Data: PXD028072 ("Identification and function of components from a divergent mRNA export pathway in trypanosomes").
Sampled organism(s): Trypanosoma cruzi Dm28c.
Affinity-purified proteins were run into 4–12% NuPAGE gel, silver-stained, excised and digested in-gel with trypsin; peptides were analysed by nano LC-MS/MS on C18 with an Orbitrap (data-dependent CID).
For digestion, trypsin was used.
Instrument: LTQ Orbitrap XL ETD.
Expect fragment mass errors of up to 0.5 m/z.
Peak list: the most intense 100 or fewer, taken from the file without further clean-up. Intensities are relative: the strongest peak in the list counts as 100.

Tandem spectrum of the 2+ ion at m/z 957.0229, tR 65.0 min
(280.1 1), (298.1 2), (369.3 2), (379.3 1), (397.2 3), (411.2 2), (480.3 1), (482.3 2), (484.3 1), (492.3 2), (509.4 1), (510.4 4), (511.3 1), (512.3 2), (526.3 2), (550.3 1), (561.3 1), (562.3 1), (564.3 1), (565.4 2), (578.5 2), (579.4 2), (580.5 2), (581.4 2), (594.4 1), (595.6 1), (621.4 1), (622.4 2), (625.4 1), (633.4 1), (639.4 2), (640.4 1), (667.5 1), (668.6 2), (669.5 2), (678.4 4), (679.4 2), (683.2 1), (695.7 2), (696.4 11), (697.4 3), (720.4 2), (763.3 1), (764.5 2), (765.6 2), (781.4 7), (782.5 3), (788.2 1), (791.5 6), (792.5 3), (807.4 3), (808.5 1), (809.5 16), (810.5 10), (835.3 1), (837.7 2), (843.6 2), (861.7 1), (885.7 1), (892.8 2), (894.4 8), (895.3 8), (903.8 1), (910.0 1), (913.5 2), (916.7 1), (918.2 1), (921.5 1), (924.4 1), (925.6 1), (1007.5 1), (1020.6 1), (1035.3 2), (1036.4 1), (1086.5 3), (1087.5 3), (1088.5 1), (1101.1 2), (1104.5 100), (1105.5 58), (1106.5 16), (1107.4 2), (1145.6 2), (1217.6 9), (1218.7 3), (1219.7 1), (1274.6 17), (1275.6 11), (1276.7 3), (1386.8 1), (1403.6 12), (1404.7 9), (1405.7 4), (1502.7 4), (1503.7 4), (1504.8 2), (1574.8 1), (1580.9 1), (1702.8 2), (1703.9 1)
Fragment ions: 720.4 y7+, 807.4 y8+, 894.4 y9+, 1104.5 y11+, 1217.6 y12+, 1274.6 y13+, 1403.6 y14+, 1502.7 y15+, 510.4 b5+, 639.4 b6+, 696.4 b7+, 809.5 b8+, 1086.5 y11-H2O+, 1087.5 y11-NH3+, 492.3 b5-H2O+, 678.4 b7-H2O+, 791.5 b8-H2O+, 482.3 a5+, 781.4 a8+, 511.3 b5+ isotope, 640.4 b6+ isotope, 697.4 b7+ isotope, 792.5 b8-H2O+ isotope, 808.5 y8+ isotope, 810.5 b8+ isotope, 1105.5 y11+ isotope, 1218.7 y12+ isotope, 1275.6 y13+ isotope, 1404.7 y14+ isotope, 1503.7 y15+ isotope
Best match: LPSLVEGIPLSSSAASAWK 99%
Chemical formula: C87H141N21O27 | Calculated mass: 1912.0306 Da | Error: +0.3 ppm | Share of listed intensity explained: 70% | Protein match: Chorein N-terminal domain-containing protein (TCDM_08064, V5BHK6) | Neutral mass: 1912.031 Da